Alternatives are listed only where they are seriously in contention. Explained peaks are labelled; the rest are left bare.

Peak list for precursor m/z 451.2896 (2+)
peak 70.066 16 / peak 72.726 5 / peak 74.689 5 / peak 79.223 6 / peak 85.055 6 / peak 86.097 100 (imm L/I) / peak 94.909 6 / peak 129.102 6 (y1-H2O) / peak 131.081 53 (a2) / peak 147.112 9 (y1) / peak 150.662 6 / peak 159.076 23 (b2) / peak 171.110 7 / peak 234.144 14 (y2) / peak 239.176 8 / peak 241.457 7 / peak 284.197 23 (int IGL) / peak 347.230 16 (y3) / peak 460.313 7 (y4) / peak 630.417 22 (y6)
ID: SAIGLILSK 99%
Modified residues: none | Molecular formula: C41H76N10O12 | Bond coverage: 6 of 8 | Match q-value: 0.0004 | Organism: Streptococcus pneumoniae | Residues the ladder does not order: S1-A2, G4-L5

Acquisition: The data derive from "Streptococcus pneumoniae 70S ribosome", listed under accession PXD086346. The sample was obtained from Streptococcus pneumoniae TIGR4. Proteolytic enzyme: trypsin. Note that the instrument was Q Exactive HF.